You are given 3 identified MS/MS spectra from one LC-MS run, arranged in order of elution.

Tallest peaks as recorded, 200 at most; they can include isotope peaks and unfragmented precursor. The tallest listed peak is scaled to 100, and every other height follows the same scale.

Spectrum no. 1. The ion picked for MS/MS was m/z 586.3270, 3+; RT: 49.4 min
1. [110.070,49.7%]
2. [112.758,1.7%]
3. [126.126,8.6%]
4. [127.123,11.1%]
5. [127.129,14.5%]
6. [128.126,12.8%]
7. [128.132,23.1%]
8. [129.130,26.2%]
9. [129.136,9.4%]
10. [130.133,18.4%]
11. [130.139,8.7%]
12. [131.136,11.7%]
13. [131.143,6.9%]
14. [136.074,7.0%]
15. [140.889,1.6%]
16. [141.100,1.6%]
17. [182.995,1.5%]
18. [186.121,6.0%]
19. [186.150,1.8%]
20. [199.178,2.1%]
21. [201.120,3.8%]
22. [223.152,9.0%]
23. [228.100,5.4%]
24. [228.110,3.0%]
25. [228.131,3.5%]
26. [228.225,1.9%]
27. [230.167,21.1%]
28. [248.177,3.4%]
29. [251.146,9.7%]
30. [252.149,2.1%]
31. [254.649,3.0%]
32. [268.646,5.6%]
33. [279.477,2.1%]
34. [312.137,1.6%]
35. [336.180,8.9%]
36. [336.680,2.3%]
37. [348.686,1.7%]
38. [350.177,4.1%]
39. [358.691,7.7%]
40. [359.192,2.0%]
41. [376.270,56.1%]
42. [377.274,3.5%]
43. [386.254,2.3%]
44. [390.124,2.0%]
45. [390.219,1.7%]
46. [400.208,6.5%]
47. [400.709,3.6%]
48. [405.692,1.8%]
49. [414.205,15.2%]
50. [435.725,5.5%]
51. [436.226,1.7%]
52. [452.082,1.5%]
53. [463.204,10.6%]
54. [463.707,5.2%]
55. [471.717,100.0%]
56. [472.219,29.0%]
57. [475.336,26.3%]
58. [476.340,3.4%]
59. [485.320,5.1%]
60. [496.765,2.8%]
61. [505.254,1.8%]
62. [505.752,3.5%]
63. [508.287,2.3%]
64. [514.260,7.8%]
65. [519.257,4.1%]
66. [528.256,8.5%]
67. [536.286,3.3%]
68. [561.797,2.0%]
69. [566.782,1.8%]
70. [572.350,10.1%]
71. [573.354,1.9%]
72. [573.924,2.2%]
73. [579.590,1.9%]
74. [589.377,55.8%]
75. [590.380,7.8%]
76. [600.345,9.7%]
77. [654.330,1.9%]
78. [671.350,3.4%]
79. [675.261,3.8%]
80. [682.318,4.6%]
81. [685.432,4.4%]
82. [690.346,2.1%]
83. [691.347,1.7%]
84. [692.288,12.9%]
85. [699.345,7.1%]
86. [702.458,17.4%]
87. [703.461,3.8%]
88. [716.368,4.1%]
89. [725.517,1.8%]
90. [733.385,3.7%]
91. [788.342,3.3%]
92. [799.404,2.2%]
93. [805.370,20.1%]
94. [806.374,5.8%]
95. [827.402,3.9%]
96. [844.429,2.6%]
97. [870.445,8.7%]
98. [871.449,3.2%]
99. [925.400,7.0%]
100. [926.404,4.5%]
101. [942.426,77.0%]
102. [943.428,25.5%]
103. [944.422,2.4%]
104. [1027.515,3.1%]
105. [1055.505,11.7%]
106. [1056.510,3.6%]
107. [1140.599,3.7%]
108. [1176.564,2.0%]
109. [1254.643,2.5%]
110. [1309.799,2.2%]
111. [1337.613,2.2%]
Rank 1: HLREYQDLLNVK(+229.16)
Confidence: near certain
Precursor error: -13.8 ppm
Matched intensity: 79%
Cleavages seen: 9 of 11
Interpreted peaks: 110.070 -> immonium H | 126.126 -> reporter | 127.123 -> reporter | 127.129 -> reporter | 128.126 -> reporter | 128.132 -> reporter | 129.130 -> reporter | 129.136 -> reporter | 130.133 -> reporter | 130.139 -> reporter | 131.136 -> reporter | 131.143 -> reporter | 136.074 -> immonium Y | 223.152 -> a2 | 228.131 -> internal LN | 230.167 -> intact tag | 251.146 -> b2 | 252.149 -> b2 isotope | 268.646 -> b4^2 | 350.177 -> b5^2 | 376.270 -> y1 | 377.274 -> y1 isotope | 390.219 -> b3-NH3 | 405.692 -> b6-NH3^2 | 414.205 -> b6^2 | 463.204 -> b7-NH3^2 | 463.707 -> b7-NH3^2 isotope | 471.717 -> b7^2 | 472.219 -> b7^2 isotope | 475.336 -> y2 | 476.340 -> y2 isotope | 508.287 -> a4 | 519.257 -> b4-NH3 | 528.256 -> b8^2 | 536.286 -> b4 | 572.350 -> y3-NH3 | 573.354 -> y3-NH3 isotope | 589.377 -> y3 | 590.380 -> y3 isotope | 671.350 -> a5 | 682.318 -> b5-NH3 | 685.432 -> y4-NH3 | 699.345 -> b5 | 702.458 -> y4 | 703.461 -> y4 isotope | 799.404 -> a6 | 827.402 -> b6 | 925.400 -> b7-NH3 | 926.404 -> b7-NH3 isotope | 942.426 -> b7 | 943.428 -> b7 isotope | 1027.515 -> a8 | 1055.505 -> b8 | 1056.510 -> b8 isotope

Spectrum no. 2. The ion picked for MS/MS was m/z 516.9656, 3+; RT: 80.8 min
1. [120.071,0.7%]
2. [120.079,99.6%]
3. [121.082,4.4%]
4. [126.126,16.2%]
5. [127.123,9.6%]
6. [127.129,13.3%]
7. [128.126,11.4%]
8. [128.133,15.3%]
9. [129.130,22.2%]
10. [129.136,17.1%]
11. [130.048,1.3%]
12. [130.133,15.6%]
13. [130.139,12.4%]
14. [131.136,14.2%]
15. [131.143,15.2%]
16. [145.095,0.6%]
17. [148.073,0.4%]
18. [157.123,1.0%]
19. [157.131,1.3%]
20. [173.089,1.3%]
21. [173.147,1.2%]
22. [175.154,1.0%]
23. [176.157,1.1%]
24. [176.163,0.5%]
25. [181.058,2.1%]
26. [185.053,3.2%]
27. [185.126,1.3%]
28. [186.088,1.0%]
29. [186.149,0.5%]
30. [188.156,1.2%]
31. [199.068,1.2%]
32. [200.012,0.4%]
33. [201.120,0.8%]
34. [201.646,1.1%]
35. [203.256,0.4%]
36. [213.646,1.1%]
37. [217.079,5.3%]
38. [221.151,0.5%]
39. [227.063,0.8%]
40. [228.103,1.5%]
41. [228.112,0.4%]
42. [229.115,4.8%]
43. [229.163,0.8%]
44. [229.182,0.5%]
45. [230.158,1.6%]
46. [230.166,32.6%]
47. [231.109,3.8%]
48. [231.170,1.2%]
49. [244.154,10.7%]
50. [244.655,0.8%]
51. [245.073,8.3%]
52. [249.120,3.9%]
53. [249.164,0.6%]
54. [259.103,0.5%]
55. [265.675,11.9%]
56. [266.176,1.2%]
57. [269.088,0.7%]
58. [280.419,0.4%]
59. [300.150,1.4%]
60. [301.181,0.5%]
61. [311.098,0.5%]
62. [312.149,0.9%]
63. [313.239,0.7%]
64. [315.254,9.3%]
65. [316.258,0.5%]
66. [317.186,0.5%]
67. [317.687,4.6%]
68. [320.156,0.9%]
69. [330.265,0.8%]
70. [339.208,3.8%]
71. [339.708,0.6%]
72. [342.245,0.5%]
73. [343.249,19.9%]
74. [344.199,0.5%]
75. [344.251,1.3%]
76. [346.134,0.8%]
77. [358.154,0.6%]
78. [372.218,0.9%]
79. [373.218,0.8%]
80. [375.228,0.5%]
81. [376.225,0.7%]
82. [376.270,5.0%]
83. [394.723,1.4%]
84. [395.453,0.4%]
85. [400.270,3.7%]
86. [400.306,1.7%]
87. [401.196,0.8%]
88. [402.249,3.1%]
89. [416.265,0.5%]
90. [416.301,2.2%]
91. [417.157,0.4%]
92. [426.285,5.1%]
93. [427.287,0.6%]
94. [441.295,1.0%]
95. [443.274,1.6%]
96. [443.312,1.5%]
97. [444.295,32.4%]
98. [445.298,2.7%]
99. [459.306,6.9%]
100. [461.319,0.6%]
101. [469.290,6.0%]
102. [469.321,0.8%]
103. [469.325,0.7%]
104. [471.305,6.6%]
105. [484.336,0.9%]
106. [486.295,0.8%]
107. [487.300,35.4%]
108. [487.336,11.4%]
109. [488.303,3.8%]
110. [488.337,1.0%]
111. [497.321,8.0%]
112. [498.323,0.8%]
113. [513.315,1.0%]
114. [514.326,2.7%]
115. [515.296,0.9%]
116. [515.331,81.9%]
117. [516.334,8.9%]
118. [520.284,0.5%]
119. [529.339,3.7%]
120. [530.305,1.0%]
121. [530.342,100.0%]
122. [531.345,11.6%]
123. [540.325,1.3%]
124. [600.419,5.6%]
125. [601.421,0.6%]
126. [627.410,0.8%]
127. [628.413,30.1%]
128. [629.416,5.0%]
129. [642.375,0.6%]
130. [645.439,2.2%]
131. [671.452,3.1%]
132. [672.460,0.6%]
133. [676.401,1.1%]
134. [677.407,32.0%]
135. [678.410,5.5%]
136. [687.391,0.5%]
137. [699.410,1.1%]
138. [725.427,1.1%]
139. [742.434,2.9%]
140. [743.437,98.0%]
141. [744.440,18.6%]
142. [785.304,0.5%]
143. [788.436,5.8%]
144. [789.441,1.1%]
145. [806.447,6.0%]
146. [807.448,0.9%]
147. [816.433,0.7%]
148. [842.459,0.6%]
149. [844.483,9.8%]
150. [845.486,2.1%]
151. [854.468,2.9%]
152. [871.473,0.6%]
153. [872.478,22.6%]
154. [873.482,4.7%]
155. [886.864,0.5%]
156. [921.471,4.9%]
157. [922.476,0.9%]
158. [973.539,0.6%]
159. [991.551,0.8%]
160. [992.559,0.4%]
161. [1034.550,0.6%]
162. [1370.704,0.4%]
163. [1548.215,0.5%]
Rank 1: (+229.16)-ITALDEFAT(-18.01)K(+229.16)
Confidence: very likely
Precursor error: -13.9 ppm
Matched intensity: 86%
Cleavages seen: 9 of 9
Species: Mus musculus
Interpreted peaks: 120.079 -> immonium F | 121.082 -> immonium F isotope | 126.126 -> reporter | 127.123 -> reporter | 127.129 -> reporter | 128.126 -> reporter | 128.133 -> reporter | 129.130 -> reporter | 129.136 -> reporter | 130.133 -> reporter | 130.139 -> reporter | 131.136 -> reporter | 131.143 -> reporter | 145.095 -> internal TA-CO | 157.131 -> internal AL-CO | 173.089 -> internal TA | 185.126 -> internal AL | 201.120 -> internal LD-CO | 217.079 -> internal DE-CO | 221.151 -> y2-H2O^2 | 227.063 -> internal DE-H2O | 229.115 -> internal LD | 230.158 -> y2^2 | 230.166 -> intact tag | 231.170 -> intact tag isotope | 245.073 -> internal DE | 265.675 -> y3^2 | 266.176 -> y3^2 isotope | 300.150 -> internal ALD | 315.254 -> a1 | 316.258 -> a1 isotope | 339.208 -> y4^2 | 339.708 -> y4^2 isotope | 343.249 -> b1 | 344.251 -> b1 isotope | 358.154 -> internal LDE | 376.270 -> y1 | 394.723 -> y5-H2O^2 | 401.196 -> internal TALD | 416.301 -> a2 | 426.285 -> b2-H2O | 427.287 -> b2-H2O isotope | 441.295 -> y2-H2O | 444.295 -> b2 | 445.298 -> b2 isotope | 459.306 -> y2 | 487.336 -> a3 | 488.337 -> a3 isotope | 497.321 -> b3-H2O | 498.323 -> b3-H2O isotope | 513.315 -> y3-NH3 | 515.331 -> b3 | 516.334 -> b3 isotope | 530.342 -> y3 | 531.345 -> y3 isotope | 600.419 -> a4 | 601.421 -> a4 isotope | 628.413 -> b4 | 629.416 -> b4 isotope | 677.407 -> y4 | 678.410 -> y4 isotope | 725.427 -> b5-H2O | 743.437 -> b5 | 744.440 -> b5 isotope | 788.436 -> y5-H2O | 789.441 -> y5-H2O isotope | 806.447 -> y5 | 807.448 -> y5 isotope | 844.483 -> a6 | 845.486 -> a6 isotope | 854.468 -> b6-H2O | 872.478 -> b6 | 873.482 -> b6 isotope | 921.471 -> y6 | 922.476 -> y6 isotope | 1034.550 -> y7

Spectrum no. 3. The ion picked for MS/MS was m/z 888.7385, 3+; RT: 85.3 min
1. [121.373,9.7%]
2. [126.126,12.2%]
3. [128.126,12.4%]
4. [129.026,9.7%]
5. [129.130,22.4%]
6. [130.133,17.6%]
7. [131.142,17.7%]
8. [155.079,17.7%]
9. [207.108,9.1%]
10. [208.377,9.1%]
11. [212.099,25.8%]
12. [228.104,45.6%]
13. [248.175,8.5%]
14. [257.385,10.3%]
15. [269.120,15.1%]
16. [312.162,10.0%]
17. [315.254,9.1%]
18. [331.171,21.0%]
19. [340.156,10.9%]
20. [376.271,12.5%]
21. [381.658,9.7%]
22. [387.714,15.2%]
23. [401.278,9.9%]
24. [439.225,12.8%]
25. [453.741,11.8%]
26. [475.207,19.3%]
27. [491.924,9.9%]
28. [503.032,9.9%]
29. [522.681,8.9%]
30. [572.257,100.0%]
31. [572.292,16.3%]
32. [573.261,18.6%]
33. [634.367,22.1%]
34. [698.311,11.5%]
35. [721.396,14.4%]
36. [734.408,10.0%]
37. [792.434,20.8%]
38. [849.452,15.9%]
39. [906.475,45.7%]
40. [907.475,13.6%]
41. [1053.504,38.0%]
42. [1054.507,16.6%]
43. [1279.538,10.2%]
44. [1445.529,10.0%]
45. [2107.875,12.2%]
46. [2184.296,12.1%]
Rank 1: (+229.16)-LYQSAGGM(+15.99)PGGMPGGFPGGGAPPSGGAS
Confidence: very likely
Precursor error: -14.0 ppm
Matched intensity: 61%
Cleavages seen: 8 of 27
Species: Mus musculus
Interpreted peaks: 126.126 -> reporter | 128.126 -> reporter | 129.130 -> reporter | 130.133 -> reporter | 131.142 -> reporter | 155.079 -> internal PG | 212.099 -> internal PGG | 269.120 -> internal PGGG | 315.254 -> a1 | 340.156 -> internal PGGGA | 475.207 -> y6 | 572.257 -> y7 | 573.261 -> y7 isotope | 634.367 -> b3 | 721.396 -> b4 | 792.434 -> b5 | 849.452 -> b6 | 906.475 -> b7 | 907.475 -> b7 isotope | 1053.504 -> b8 | 1054.507 -> b8 isotope

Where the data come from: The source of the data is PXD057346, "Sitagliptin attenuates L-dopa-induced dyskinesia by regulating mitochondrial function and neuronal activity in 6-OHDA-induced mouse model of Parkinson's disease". Sample species: Mus musculus. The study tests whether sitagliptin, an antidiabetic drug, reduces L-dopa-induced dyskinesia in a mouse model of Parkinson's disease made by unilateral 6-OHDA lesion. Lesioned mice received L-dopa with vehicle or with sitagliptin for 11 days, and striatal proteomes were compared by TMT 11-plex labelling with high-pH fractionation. Experimental condition: run type: fraction series; material: striatum; mixed conditions: vehicle + L-dopa and sitagliptin + L-dopa; fraction: fraction 05. The digest was prepared with trypsin. Instrument and fragmentation method: Orbitrap Exploris 240, HCD.